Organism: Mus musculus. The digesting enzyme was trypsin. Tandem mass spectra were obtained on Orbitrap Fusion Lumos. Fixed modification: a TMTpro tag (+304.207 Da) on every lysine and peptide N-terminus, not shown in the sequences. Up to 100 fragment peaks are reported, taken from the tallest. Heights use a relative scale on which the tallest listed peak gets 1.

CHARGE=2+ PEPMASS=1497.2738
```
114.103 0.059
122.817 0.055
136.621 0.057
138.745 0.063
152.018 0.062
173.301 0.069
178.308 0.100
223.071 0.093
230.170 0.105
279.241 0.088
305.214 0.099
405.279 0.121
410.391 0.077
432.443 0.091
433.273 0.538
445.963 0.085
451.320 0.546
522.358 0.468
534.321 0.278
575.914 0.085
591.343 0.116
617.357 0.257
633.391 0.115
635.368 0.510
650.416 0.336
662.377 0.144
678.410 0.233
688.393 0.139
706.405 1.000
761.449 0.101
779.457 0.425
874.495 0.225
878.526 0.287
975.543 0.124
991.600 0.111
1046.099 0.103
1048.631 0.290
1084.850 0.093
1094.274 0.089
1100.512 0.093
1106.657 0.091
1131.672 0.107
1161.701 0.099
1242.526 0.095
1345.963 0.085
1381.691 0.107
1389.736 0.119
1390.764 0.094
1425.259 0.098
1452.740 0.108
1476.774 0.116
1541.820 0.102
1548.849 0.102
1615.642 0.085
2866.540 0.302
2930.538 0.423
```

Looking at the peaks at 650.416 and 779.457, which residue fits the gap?
The gap is 129.041, which matches glutamate (E), residue mass 129.043.

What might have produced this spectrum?
1. QTTAPATM(ox)STAASGTTM(ox)GLVEQAK | 99%

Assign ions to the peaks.
305.21 (cleaved tag) | 405.28 (a1) | 433.27 (b1) | 451.32 (y1) | 522.36 (y2) | 534.32 (b2) | 617.36 (b3-H2O) | 633.39 (y3-NH3) | 635.37 (b3) | 650.42 (y3) | 678.41 (a4) | 688.39 (b4-H2O) | 706.41 (b4) | 761.45 (y4-H2O) | 779.46 (y4) | 874.50 (b6) | 878.53 (y5) | 975.54 (b7) | 1048.63 (y7) | 1131.67 (y8-CH4SO) | 1381.69 (b11) | 1452.74 (b12) | 1541.82 (y12) | 1548.85 (y13-CH4SO)

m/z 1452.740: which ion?
The peak at m/z 1452.740 is assigned to b12, which represents the first 12 residues (QTTAPATMSTAA), charge 1+.

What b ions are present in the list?
b1, b2, b3, b4, b6, b7, b11 and b12.

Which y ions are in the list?
y1, y2, y3, y4, y5, y7 and y12.

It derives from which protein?
Calcium/calmodulin-dependent protein kinase type II subunit beta (Camk2b, P28652), residues 319 to 342.